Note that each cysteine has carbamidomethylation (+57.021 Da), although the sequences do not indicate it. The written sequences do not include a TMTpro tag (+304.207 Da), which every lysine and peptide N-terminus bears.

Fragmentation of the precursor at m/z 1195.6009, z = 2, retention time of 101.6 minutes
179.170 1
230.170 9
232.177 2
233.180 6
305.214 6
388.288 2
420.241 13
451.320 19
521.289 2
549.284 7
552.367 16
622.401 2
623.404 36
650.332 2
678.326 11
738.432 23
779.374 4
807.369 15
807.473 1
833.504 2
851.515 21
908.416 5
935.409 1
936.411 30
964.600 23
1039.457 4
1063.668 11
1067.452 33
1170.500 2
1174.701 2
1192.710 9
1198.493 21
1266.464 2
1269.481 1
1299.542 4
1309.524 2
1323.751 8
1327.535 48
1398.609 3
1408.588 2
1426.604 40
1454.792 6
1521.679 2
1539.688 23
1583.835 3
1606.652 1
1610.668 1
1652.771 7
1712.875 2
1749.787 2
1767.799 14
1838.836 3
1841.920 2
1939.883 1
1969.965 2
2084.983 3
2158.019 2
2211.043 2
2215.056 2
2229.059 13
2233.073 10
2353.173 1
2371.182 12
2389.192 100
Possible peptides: {"DEEEEMMEVLLDATK": 0.99}
Molecular formula: C89[13C]14H170N18[15N]4O37S2
Precursor error: -0.7 ppm
Intensity explained: 73%
Backbone bonds with an ion: 14 of 14
Protein match: Tenascin-R (Tnr, Q05546)
Position in protein: 811-825
Neutral mass: 2389.187 Da
Residues the ladder does not order: none
What each peak is: 305.214 [whole tag]; 420.241 [b1]; 451.320 [y1]; 521.289 [a2]; 549.284 [b2]; 552.367 [y2]; 623.404 [y3]; 650.332 [a3]; 678.326 [b3]; 738.432 [y4]; 779.374 [a4]; 807.369 [b4]; 833.504 [y5-H2O]; 851.515 [y5]; 908.416 [a5]; 936.411 [b5]; 964.600 [y6]; 1039.457 [a6]; 1063.668 [y7]; 1067.452 [b6]; 1170.500 [a7]; 1174.701 [y8-H2O]; 1192.710 [y8]; 1198.493 [b7]; 1299.542 [a8]; 1309.524 [b8-H2O]; 1323.751 [y9]; 1327.535 [b8]; 1398.609 [a9]; 1408.588 [b9-H2O]; 1426.604 [b9]; 1454.792 [y10]; 1521.679 [b10-H2O]; 1539.688 [b10]; 1583.835 [y11]; 1652.771 [b11]; 1712.875 [y12]; 1749.787 [b12-H2O]; 1767.799 [b12]; 1838.836 [b13]; 1841.920 [y13]; 1939.883 [b14]

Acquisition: Species of origin: Rattus norvegicus. The sample: material: hippocampus; time: aged (70 weeks old at start); tmt mix: ethanol gavage and water gavage rats; fraction: 9. The protein sample was treated with trypsin for digestion. Instrument = Q Exactive HF.